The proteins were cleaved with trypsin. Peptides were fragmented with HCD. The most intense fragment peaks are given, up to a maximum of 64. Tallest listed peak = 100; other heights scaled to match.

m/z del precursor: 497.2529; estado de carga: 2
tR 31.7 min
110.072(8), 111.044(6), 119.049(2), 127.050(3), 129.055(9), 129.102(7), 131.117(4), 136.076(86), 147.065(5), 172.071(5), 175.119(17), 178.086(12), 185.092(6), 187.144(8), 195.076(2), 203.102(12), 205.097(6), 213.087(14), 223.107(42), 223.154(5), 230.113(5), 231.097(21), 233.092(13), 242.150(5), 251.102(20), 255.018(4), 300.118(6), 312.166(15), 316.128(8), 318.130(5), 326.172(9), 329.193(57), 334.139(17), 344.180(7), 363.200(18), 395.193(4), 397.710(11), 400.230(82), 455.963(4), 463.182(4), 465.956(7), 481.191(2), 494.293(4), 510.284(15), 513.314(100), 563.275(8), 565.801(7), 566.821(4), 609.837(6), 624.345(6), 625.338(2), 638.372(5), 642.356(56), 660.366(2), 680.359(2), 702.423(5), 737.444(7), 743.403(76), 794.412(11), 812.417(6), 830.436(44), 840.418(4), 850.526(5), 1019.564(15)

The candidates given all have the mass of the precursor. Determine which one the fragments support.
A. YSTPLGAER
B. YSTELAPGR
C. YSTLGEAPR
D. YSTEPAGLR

B; YSTELAPGR. Match counts for b and y ions: 5 for A, 9 for B, 5 for C and 7 for D.

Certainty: 99%
Ions assigned: 175.119 y1 | 329.193 y3 | 400.230 y4 | 513.314 y5 | 642.356 y6 | 743.403 y7 | 830.436 y8 | 251.102 b2 | 481.191 b4 | 312.166 y3-NH3 | 624.345 y6-H2O | 363.200 y7-H2O^2 | 812.417 y8-H2O | 233.092 b2-H2O | 334.139 b3-H2O | 463.182 b4-H2O | 223.107 a2 | 203.102 int(TE-CO) | 213.087 int(TE-H2O) | 231.097 int(TE) | 300.118 int(STE-H2O) | 318.130 int(STE) | 326.172 int(TEL-H2O) | 344.180 int(TEL) | 136.076 immonium Y